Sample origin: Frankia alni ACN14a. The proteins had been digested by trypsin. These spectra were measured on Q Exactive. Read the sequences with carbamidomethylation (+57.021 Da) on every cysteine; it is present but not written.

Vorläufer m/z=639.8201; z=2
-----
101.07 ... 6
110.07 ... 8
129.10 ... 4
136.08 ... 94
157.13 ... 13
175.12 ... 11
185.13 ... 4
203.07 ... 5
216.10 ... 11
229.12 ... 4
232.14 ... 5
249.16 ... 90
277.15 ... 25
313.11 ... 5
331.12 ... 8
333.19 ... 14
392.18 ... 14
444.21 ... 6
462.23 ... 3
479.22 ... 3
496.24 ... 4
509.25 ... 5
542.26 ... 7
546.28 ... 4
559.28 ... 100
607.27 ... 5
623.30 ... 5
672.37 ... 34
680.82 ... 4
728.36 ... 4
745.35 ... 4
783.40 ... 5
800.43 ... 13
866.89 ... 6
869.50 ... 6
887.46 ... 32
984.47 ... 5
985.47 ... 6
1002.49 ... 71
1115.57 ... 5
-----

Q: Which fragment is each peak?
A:
101.07	immonium Q
136.08	immonium Y
175.12	y1
203.07	int DS
216.10	int SQ
229.12	int LD
232.14	y2
249.16	a2
277.15	b2
313.11	int DSQ-H2O
331.12	int DSQ
333.19	y3
392.18	b3
444.21	int LDSQ
462.23	y4
479.22	b4
542.26	y5-NH3
559.28	y5
607.27	b5
672.37	y6
783.40	y7-NH3
800.43	y7
887.46	y8
985.47	y9-NH3
1002.49	y9
1115.57	y10

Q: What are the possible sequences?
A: YLDSQLPETGR - 0.99

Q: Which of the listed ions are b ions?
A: b2, b3, b4 and b5.

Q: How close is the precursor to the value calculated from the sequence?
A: With a calculated m/z of 639.8199, the error comes to +0.4 ppm.